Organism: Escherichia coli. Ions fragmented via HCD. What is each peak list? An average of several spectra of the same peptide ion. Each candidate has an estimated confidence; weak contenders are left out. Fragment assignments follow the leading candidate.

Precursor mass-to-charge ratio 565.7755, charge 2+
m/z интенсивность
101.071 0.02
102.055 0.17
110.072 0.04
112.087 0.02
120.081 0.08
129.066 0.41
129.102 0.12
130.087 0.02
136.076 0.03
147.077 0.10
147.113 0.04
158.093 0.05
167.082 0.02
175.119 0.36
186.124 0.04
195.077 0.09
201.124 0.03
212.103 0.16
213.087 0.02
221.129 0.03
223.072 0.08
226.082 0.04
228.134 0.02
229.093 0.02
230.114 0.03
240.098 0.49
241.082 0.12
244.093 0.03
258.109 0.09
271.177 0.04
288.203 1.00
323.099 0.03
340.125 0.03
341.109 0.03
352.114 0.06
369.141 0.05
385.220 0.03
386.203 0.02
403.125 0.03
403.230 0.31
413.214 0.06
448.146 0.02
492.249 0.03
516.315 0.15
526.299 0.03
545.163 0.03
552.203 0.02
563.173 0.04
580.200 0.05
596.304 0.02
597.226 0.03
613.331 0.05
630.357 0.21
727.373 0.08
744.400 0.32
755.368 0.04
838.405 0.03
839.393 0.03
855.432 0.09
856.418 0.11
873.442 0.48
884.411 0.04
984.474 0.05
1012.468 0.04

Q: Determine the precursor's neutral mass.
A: Take the m/z, subtract 1.00728, multiply what remains by 2, and you get 1129.536 Da.

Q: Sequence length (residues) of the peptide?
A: Number of residues: 9.

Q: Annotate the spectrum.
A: Q immonium at 101.071; a1 at 102.055; R-NH3 immonium at 112.087; y1-NH3 at 158.093; y1 at 175.119; internal EN-H2O at 226.082; internal NL at 228.134; internal NN at 229.093; a2 at 230.114; b2-H2O at 240.098; b2-NH3 at 241.082; internal EN at 244.093; b2 at 258.109; y2-NH3 at 271.177; y2 at 288.203; b3-H2O at 369.141; y3-H2O at 385.220; y3-NH3 at 386.203; y3 at 403.230; y8-H2O²⁺ at 492.249; y4 at 516.315; b5-H2O at 597.226; y5-NH3 at 613.331; y5 at 630.357; y6-NH3 at 727.373; y6 at 744.400; y7-H2O at 855.432; y7-NH3 at 856.418; y7 at 873.442; y8-NH3 at 984.474

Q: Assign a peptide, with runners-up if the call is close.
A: EQENNLDLR (99%)

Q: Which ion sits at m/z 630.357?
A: m/z 630.357, ion y5, the last 5 residues (NLDLR), charge 1+.

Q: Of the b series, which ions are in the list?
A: b2.

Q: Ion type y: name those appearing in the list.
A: y1, y2, y3, y4, y5, y6 and y7.